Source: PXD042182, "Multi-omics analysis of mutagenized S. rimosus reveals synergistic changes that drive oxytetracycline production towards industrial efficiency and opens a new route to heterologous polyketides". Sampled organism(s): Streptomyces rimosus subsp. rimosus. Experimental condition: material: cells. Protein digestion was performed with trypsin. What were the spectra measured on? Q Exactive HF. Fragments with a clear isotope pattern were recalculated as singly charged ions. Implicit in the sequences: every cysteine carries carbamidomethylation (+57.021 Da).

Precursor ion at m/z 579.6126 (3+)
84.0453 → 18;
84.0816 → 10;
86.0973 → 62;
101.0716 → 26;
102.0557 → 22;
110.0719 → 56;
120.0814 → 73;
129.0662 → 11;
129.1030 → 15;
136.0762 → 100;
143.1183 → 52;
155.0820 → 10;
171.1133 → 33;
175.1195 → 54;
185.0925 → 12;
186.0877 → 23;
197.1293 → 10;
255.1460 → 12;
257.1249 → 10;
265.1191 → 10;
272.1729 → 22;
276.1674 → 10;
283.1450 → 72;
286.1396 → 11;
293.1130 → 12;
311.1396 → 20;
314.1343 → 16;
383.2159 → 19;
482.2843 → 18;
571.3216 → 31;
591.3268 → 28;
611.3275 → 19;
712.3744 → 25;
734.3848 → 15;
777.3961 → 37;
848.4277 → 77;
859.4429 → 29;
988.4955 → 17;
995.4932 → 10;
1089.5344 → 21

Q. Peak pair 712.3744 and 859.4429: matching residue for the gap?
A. The separation is 147.0685, consistent with phenylalanine (F) at residue mass 147.0684.

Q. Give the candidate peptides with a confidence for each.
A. VAGQYETEFTEVAHR
Confidence: 0.99

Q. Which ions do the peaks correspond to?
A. 84.05 imm(E-H2O); 101.07 imm(Q); 102.06 imm(E); 110.07 imm(H); 120.08 imm(F); 129.07 AG internal; 136.08 imm(Y); 143.12 a2; 171.11 b2; 175.12 y1; 186.09 GQ internal; 257.12 AGQ internal; 265.12 YE-CO internal; 293.11 YE internal; 383.22 y3; 482.28 y4; 611.33 y5; 712.37 y6; 859.44 y7; 988.50 y8; 1089.53 y9

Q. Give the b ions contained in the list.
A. b2.

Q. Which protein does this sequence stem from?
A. DNA ligase (ligA, A0ABY3YZN0), residues 74 to 88.

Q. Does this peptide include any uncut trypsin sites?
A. Count: 0.

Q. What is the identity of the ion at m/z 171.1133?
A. Peak at m/z 171.1133, assigned b2: the first 2 residues (VA), charge 1+.